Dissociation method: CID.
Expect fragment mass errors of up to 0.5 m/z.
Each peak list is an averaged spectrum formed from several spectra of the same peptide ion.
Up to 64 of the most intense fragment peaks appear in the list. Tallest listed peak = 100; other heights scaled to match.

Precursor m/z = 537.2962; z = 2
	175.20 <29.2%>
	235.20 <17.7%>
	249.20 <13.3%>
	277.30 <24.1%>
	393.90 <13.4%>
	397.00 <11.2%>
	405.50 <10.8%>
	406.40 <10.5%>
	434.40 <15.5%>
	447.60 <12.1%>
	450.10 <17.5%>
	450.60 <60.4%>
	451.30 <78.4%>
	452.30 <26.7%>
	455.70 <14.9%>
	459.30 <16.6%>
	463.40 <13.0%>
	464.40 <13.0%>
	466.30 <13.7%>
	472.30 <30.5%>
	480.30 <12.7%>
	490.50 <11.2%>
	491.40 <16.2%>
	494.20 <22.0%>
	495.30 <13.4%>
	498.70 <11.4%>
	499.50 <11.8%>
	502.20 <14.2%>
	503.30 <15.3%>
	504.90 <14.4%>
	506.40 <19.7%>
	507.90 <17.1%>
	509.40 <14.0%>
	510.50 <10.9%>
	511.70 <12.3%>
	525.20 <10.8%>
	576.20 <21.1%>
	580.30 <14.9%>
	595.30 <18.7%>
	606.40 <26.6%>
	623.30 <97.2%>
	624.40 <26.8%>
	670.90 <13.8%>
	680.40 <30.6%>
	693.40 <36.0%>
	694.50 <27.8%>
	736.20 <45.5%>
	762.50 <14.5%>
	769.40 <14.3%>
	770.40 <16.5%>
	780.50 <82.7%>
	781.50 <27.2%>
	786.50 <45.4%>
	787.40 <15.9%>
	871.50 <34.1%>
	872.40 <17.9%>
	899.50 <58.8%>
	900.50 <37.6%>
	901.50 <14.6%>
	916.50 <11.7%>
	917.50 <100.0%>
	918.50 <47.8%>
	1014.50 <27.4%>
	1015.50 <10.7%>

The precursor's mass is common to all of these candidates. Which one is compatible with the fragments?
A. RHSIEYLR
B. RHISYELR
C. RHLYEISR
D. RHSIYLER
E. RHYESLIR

Answer: A
Matched b and y fragment ions: 13 for A, 10 for B, 7 for C, 10 for D and 8 for E.

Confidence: high, 99%
Assignments:
mz,ion
175.20,y1
451.30,y3
452.30,y3 isotope
459.30,y7^2
466.30,a4
580.30,y4
606.40,b5-17
623.30,b5
624.40,b5 isotope
693.40,y5
769.40,b6-17
780.50,y6
781.50,y6 isotope
786.50,b6
787.40,b6 isotope
899.50,b7
900.50,b7 isotope
917.50,y7
918.50,y7 isotope